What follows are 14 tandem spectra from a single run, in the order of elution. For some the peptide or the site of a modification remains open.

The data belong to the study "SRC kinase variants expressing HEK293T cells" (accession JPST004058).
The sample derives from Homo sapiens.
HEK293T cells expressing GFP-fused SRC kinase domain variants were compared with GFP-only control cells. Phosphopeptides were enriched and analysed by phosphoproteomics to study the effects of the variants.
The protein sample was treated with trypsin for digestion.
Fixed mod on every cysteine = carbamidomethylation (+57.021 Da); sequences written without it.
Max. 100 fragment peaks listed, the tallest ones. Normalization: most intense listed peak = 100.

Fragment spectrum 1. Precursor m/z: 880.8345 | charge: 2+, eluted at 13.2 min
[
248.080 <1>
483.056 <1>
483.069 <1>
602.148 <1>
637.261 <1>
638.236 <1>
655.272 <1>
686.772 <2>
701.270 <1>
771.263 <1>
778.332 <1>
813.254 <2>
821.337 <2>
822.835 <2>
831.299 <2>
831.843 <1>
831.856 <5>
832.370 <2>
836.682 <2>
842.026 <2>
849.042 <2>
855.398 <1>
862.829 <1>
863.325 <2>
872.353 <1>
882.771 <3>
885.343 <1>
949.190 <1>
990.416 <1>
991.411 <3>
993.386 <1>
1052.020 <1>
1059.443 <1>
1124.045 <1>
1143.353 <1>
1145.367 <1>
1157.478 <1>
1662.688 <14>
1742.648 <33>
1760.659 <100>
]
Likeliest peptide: EDGSSKS[+79.9663]PDCPVCSR
Confidence: 0.80
Could also be: EDGSS[+79.9663]KSPDCPVCSR (0.05)
The peaks do not settle the modification site.
Peak labels for the leading candidate:
686.772: y11 2+
701.270: b13-H3PO4 2+
771.263: b7
778.332: y6
831.843: prec-H3PO4 2+
885.343: b9-H3PO4
990.416: y8
1059.443: y9-H3PO4
1143.353: b10
1760.659: prec

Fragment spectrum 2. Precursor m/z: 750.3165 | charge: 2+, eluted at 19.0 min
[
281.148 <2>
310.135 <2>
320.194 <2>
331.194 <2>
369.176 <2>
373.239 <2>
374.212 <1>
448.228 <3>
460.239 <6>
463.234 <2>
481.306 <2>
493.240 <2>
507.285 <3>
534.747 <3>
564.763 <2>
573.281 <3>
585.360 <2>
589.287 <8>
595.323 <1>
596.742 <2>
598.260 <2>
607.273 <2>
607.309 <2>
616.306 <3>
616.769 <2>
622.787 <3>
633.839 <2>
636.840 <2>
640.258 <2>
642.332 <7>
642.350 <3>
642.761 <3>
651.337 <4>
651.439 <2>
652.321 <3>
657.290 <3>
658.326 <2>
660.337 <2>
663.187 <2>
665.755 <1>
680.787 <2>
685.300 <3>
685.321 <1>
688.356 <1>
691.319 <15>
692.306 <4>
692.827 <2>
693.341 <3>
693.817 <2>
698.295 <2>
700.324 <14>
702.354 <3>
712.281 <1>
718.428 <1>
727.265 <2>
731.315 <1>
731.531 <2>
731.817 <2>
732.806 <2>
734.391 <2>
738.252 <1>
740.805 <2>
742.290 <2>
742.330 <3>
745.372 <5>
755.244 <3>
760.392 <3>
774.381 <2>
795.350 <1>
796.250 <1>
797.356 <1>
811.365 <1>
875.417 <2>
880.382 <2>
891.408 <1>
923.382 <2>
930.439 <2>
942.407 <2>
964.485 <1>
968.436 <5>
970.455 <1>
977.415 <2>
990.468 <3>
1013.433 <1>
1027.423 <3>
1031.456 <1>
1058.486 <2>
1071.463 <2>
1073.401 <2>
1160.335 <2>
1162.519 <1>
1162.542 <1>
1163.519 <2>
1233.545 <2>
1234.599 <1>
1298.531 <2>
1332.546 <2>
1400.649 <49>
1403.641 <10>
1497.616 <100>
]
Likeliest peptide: GIS[+79.9663]SSNEGVEEPSK
Confidence: 0.65
Could also be: GISSS[+79.9663]NEGVEEPSK (0.15); GISS[+79.9663]SNEGVEEPSK (0.10)
The peaks do not settle the modification site.
Peak labels for the leading candidate:
331.194: y3
460.239: y4
589.287: y5
657.290: b7-H3PO4
688.356: y6
745.372: y7
942.407: b10-H3PO4
970.455: y9-H2O
1071.463: b11-H3PO4
1162.519: y11

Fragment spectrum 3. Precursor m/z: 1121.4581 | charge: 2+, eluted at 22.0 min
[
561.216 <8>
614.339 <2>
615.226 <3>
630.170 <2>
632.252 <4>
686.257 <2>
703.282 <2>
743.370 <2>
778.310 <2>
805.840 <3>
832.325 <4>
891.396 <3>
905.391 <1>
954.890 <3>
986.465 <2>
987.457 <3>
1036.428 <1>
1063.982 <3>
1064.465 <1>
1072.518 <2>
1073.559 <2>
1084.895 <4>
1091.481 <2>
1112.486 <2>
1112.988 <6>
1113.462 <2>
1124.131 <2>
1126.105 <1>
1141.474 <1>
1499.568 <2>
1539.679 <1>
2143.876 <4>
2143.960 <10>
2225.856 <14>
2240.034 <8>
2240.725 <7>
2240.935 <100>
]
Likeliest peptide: EQSSEAAETGVS[+79.9663]ENEENPVR
Confidence: 0.75
Could also be: EQSSEAAET[+79.9663]GVSENEENPVR (0.15)
The peaks do not settle the modification site.
Peak labels for the leading candidate:
561.216: b5
615.226: b6-NH3
632.252: b6
686.257: b7-NH3
703.282: b7
743.370: y6
805.840: y14 2+
832.325: b8
986.465: y8
1499.568: b14

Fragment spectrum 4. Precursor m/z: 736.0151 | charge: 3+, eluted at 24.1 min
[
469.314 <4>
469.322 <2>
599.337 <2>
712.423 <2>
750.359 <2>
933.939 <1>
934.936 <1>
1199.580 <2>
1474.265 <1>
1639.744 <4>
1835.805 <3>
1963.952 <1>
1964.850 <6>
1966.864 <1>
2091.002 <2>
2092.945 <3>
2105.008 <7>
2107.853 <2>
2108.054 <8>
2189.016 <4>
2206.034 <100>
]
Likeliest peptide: LKEDILENEDEQNS[+79.9663]PPKK
Confidence: 0.90
Could also be: none
Error: +1.5 ppm
Residues the ladder does not order: D4-I5, E7-D10, E11-Q12, N13-S14, P15-K18
Peak labels:
469.314: y4
599.337: b5
712.423: b6
750.359: y6
933.939: y16-H3PO4 2+
1199.580: b10
1639.744: b14-H3PO4
1835.805: y15
1964.850: y16
2092.945: y17
2206.034: prec

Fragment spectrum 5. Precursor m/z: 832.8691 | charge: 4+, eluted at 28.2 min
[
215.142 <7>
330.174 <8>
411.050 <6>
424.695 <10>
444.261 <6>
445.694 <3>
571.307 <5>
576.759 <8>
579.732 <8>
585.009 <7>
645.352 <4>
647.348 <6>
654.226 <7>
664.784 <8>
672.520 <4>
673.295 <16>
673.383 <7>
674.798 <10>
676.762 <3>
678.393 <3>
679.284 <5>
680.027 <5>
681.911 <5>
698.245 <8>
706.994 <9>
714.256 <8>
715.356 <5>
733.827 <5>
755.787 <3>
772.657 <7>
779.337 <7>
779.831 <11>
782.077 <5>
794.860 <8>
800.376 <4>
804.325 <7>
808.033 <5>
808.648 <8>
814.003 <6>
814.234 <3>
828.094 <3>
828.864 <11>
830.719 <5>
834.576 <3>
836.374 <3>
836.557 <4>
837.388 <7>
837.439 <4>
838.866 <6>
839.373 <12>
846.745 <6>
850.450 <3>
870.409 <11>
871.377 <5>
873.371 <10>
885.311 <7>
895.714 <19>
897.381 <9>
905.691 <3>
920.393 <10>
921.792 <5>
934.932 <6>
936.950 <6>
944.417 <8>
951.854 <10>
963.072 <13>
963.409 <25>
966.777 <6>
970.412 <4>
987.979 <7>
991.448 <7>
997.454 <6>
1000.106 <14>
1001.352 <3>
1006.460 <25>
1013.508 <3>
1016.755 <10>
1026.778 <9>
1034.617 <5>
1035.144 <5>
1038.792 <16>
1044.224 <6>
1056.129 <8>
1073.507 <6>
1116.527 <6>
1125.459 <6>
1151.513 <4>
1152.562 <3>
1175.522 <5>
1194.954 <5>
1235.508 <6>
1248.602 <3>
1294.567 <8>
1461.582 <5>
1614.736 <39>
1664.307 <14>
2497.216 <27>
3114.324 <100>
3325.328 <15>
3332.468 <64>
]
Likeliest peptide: TIDLGAAAHYTGDKAS[+79.9663]PDQNASTHT[+79.9663]PQSSVK
Confidence: 0.40
Could also be: TIDLGAAAHYTGDKAS[+79.9663]PDQNAS[+79.9663]THTPQSSVK (0.25); TIDLGAAAHYTGDKAS[+79.9663]PDQNAST[+79.9663]HTPQSSVK (0.10); something else (0.25)
The peaks do not settle the modification site.
Peak labels for the leading candidate:
215.142: b2
571.307: b6
645.352: y6
772.657: y21 3+
779.337: y29 4+
838.866: y15 2+
839.373: y15 2+ M+1
850.450: b9
873.371: y16-H3PO4 2+
970.412: b27 3+
1013.508: b10
1038.792: y29 3+
1151.513: y10
3114.324: y29

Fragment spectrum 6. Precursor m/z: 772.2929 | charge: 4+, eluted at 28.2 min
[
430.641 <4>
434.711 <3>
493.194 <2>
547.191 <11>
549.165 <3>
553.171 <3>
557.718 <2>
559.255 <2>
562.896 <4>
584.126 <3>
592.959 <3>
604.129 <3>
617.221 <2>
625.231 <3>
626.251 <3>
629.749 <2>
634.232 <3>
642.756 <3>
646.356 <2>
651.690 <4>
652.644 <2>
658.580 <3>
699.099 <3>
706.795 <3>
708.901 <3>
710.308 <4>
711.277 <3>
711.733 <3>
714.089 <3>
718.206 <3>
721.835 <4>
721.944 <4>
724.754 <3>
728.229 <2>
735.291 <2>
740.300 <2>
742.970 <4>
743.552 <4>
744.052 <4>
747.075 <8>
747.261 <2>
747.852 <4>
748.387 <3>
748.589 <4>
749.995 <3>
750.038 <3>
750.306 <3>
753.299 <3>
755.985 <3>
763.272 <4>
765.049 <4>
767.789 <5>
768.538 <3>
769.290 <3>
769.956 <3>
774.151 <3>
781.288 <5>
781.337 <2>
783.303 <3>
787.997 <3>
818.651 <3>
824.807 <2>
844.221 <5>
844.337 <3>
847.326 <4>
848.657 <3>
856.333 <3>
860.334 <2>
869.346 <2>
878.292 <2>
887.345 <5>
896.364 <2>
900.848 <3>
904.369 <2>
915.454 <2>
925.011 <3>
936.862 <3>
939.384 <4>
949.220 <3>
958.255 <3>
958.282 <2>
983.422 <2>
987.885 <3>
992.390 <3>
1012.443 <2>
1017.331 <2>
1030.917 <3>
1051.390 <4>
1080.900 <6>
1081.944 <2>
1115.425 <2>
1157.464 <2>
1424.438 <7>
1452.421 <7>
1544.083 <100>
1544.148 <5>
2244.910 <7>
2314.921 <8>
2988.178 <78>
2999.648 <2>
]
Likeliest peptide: CRDDSFFGETS[+79.9663]HNYHKFDSEY[+79.9663]ER
Confidence: 0.35
Could also be: CRDDSFFGET[+79.9663]SHNYHKFDSEY[+79.9663]ER (0.25); CRDDSFFGETSHNY[+79.9663]HKFDSEY[+79.9663]ER (0.10); something else (0.30)
The peaks do not settle the modification site.
Peak labels for the leading candidate:
430.641: y6-H2O 2+
493.194: b8 2+
547.191: b4
557.718: b9 2+
634.232: b5
642.756: b11-H3PO4 2+
711.277: b12-H3PO4 2+
753.299: a6
763.272: y5
767.789: prec-H2O 4+
769.290: y17 3+
781.288: b6
844.337: y12-NH3 2+
847.326: b20 3+
878.292: y6
887.345: y13-H3PO4 2+
1030.917: y16-H3PO4 2+
1051.390: y15 2+

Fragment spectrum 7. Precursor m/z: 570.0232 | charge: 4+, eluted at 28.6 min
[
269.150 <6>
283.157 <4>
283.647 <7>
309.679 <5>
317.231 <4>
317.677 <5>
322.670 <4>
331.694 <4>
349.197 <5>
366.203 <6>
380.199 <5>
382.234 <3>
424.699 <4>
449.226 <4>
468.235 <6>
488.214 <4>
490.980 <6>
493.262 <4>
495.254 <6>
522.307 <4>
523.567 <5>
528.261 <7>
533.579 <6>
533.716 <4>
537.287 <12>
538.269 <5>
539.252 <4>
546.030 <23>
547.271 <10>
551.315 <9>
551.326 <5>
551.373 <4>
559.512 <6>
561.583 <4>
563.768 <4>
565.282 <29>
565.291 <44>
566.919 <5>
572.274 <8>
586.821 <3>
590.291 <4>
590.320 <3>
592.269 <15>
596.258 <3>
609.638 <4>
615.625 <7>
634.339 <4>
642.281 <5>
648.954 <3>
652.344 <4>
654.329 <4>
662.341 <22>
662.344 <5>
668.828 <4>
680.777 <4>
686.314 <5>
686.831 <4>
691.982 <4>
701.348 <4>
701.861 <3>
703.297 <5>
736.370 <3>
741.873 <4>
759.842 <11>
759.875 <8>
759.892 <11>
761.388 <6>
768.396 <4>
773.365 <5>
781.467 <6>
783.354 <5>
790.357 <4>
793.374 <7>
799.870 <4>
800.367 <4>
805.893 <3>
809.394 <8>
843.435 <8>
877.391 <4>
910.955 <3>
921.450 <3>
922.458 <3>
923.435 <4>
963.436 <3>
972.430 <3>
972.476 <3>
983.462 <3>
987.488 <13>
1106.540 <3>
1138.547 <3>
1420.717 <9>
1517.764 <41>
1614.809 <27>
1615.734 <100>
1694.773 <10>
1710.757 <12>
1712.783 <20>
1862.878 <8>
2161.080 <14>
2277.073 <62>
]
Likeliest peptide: HRAEAPPLEREDSGT[+79.9663]FSLGK
Confidence: 0.75
Could also be: HRAEAPPLEREDSGTFS[+79.9663]LGK (0.15); HRAEAPPLEREDS[+79.9663]GTFSLGK (0.10)
The peaks do not settle the modification site.
Peak labels for the leading candidate:
317.677: y6-H3PO4 2+
322.670: b6-H2O 2+
380.199: b7 2+
537.287: a5
539.252: y14 3+
547.271: b5-H2O
551.315: y5
565.282: b5
634.339: a6
662.341: b6
691.982: b18 3+
701.348: b12 2+
703.297: y12 2+
759.842: y13 2+
773.365: b14 2+
799.870: y14-NH3 2+
800.367: y14-NH3 2+ M+1
843.435: y16-H3PO4 2+
972.430: b17-NH3 2+
983.462: y18-H2O 2+
1420.717: y13-H3PO4
1517.764: y14-H3PO4
1614.809: y15-H3PO4
1615.734: y14
1694.773: y15-H2O
1712.783: y15
1862.878: b17-H3PO4
2277.073: prec

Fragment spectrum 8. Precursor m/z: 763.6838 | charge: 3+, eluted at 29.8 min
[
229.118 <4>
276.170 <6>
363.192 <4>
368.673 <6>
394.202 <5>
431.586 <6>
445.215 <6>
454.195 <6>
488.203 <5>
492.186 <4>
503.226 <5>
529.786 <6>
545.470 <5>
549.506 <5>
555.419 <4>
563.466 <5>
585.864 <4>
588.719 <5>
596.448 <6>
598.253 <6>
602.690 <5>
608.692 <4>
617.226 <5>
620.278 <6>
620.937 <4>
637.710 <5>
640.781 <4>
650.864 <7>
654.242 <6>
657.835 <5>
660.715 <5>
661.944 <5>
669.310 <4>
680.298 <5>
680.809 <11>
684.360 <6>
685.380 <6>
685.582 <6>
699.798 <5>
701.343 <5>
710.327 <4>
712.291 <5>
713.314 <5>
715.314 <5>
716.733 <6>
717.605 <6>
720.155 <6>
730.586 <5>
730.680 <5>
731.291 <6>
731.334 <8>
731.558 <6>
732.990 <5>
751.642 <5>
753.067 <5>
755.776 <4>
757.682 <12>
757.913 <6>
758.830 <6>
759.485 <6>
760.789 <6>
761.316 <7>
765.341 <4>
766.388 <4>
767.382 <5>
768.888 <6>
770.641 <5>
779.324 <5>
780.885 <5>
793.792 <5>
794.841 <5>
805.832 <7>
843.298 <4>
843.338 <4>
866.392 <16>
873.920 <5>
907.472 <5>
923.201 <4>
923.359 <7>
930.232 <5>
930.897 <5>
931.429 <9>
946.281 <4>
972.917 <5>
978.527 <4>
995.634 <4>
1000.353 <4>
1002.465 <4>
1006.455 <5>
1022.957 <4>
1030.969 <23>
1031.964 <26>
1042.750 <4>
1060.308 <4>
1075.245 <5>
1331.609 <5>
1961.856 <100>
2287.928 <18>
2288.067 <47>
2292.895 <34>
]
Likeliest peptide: DLVTEDTGVRNEAQEEIY[+79.9663]K
Confidence: 0.90
Could also be: none
Error: +3.8 ppm
Residues the ladder does not order: D1-L2, D6-V9, R10-Q14, I17-K19
Peak labels:
229.118: b2
503.226: y3
680.298: y10 2+
757.682: prec-H2O 3+
761.316: y5
866.392: y14 2+
930.897: y15 2+
972.917: y16-NH3 2+
1030.969: y17 2+
1961.856: y16

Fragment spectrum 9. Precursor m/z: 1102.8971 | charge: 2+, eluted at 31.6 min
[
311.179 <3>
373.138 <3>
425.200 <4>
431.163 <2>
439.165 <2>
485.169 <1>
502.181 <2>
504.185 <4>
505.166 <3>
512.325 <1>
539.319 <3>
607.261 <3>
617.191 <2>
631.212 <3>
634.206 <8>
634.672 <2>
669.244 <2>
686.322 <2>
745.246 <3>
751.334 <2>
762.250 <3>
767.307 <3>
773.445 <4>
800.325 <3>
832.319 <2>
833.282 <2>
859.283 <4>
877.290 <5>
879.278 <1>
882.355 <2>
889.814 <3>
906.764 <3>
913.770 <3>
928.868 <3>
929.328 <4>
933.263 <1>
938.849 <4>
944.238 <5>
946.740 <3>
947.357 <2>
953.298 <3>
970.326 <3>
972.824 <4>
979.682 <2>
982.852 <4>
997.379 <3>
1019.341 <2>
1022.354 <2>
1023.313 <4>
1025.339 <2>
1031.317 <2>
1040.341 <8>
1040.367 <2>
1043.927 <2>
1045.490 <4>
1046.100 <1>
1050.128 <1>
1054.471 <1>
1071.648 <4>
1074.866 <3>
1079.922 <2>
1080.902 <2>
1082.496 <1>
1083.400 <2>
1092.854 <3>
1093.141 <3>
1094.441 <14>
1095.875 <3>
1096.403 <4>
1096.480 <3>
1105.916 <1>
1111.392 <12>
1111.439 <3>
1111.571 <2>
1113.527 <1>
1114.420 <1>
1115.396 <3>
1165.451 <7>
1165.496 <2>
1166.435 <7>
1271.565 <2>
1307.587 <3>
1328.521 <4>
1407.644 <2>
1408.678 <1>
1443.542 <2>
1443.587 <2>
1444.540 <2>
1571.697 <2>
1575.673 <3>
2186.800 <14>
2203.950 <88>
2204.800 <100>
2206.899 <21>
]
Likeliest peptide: DQEEEMDYAPDDVYDY[+79.9663]K
Confidence: 0.45
Could also be: DQEEEMDYAPDDVY[+79.9663]DYK (0.45)
The peaks do not settle the modification site.
Peak labels for the leading candidate:
373.138: b3
502.181: b4
505.166: y3
631.212: b5
745.246: b6-NH3
762.250: b6
767.307: y5
859.283: b7-H2O
877.290: b7
1022.354: b8-H2O
1023.313: b8-NH3
1040.341: b8
1083.400: a9
1111.392: b9
1165.451: y9
1328.521: y10
1443.542: y11
1444.540: y11 M+1
2204.800: prec

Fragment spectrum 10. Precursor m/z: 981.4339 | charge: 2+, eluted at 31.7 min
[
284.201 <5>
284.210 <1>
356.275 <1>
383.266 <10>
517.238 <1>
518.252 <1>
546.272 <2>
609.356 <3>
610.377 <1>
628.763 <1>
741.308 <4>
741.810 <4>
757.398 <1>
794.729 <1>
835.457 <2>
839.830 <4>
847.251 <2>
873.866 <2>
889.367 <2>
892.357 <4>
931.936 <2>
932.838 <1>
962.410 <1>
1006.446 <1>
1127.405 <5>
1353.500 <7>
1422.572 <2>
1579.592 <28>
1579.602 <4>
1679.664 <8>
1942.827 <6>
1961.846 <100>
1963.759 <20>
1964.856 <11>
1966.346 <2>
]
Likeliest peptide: ALVVPEPEPDS[+79.9663]DSNQER
Confidence: 0.45
Could also be: ALVVPEPEPDSDS[+79.9663]NQER (0.40)
The peaks do not settle the modification site.
Peak labels for the leading candidate:
284.201: b3
383.266: b4
546.272: y4
609.356: b6
741.308: y13-H3PO4 2+
741.810: y13-H3PO4 2+ M+1
835.457: b8
839.830: y14 2+
889.367: y15 2+
1127.405: y9
1353.500: y11
1579.592: y13
1961.846: prec

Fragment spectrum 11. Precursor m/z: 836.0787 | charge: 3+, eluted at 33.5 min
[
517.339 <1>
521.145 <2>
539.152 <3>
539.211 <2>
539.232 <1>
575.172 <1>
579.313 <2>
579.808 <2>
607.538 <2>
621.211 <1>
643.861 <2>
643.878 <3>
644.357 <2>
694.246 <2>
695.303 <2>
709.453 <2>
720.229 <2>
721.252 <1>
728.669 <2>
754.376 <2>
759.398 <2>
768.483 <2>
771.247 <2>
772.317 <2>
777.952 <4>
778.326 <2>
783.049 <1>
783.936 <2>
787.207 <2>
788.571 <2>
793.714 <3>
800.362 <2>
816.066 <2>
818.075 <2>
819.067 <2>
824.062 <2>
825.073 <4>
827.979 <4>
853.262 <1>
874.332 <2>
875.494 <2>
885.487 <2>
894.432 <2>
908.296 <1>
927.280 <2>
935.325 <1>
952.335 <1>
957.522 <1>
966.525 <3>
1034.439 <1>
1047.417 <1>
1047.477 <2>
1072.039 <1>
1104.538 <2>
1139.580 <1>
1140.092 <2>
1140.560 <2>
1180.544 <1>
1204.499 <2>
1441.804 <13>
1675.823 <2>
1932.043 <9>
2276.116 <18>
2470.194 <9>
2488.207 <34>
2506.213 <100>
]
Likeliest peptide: ETTY[+79.9663]YDVLGVKPNATQEELKK
Confidence: 0.80
Could also be: ET[+79.9663]TYYDVLGVKPNATQEELKK (0.10); something else (0.10)
The peaks do not settle the modification site.
Peak labels for the leading candidate:
517.339: y4
575.172: b4
579.313: y10 2+
720.229: b5-H2O
777.952: y14 2+
853.262: b6
875.494: y7
952.335: b7
957.522: y17-H2O 2+
966.525: y17 2+
1047.417: b8-H2O
1180.544: b20 2+
1441.804: y13
1932.043: y17
2276.116: y19
2506.213: prec

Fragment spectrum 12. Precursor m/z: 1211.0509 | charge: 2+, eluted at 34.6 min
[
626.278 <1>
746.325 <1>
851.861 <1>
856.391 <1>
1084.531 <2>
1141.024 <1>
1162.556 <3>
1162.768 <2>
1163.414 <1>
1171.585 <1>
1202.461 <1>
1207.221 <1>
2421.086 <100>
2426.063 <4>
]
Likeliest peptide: AATEALGEKS[+79.9663]PDSATVSGYDIMK
Confidence: 0.55
Could also be: something else (0.45)
Peak labels:
746.325: b15-H2O 2+
1084.531: y10
1171.585: y11
2421.086: prec

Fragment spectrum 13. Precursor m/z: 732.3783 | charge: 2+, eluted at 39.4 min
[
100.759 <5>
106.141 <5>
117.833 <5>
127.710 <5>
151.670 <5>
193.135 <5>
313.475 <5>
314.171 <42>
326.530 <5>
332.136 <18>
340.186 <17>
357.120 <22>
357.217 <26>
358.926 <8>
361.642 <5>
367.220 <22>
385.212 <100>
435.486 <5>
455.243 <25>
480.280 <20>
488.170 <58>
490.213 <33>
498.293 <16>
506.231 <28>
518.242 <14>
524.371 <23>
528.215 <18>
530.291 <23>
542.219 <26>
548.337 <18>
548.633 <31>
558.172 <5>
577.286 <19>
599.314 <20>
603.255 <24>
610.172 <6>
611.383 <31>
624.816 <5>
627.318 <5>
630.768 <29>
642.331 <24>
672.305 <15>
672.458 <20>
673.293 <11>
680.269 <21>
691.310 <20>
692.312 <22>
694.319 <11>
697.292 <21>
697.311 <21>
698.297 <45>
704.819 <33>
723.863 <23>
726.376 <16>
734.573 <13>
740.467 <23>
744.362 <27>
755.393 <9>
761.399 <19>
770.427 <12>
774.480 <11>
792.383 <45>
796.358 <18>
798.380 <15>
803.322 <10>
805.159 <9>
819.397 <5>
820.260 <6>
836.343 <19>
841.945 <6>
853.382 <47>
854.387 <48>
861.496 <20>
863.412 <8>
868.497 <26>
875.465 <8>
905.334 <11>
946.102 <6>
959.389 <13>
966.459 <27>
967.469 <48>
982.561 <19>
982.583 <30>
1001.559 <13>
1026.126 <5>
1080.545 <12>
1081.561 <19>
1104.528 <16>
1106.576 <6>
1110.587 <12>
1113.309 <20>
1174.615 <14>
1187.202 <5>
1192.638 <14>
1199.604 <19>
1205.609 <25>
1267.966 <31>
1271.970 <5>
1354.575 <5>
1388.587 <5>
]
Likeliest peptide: EAALILGVS[+79.9663]PTANK
Confidence: 0.95
Could also be: none
Error: -0.8 ppm
Residues the ladder does not order: E1-A3, P10-K14
Peak labels:
385.212: b4
480.280: b5-H2O
498.293: b5
530.291: y5
599.314: y6-H3PO4
611.383: b6
680.269: y6-NH3
697.292: y6
723.863: prec-NH3 2+
755.393: y8-H3PO4
796.358: y7
836.343: y8-NH3
853.382: y8
854.387: y8 M+1
868.497: y9-H3PO4
966.459: y9
1174.615: y11-H2O
1192.638: y11

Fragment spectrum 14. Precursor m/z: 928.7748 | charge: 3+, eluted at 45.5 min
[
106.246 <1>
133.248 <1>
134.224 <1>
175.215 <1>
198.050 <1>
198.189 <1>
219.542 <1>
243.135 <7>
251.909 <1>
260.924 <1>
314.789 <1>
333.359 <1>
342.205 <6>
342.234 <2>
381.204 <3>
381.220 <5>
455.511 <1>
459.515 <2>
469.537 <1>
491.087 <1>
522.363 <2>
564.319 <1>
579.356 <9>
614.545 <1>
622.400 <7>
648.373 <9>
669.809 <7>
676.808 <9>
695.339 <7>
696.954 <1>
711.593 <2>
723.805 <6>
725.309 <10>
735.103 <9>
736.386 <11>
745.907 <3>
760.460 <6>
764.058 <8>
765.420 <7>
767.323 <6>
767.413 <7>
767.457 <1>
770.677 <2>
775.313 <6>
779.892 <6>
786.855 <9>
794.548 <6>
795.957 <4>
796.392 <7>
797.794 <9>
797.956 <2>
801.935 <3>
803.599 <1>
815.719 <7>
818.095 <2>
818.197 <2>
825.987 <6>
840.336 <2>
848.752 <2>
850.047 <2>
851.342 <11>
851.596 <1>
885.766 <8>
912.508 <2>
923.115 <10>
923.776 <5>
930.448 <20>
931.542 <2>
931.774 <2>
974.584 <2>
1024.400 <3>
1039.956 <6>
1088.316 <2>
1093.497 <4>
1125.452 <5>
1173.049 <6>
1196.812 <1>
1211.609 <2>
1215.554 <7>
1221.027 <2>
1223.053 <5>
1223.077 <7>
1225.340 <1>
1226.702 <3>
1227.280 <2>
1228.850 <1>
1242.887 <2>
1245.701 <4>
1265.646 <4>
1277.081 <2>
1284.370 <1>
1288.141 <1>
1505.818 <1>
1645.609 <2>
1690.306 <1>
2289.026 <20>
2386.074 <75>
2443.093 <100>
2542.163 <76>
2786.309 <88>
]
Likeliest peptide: ELVGPPLAETVFT[+79.9663]PKTS[+79.9663]PENVQDR
Confidence: 0.70
Could also be: ELVGPPLAET[+79.9663]VFTPKTS[+79.9663]PENVQDR (0.05); something else (0.25)
The peaks do not settle the modification site.
Peak labels for the leading candidate:
243.135: b2
342.205: b3
381.220: b4-H2O
1024.400: y8
1039.956: y17 2+
1125.452: y9
1173.049: y21-H3PO4 2+
2289.026: y19
2386.074: y20
2443.093: y21
2542.163: y22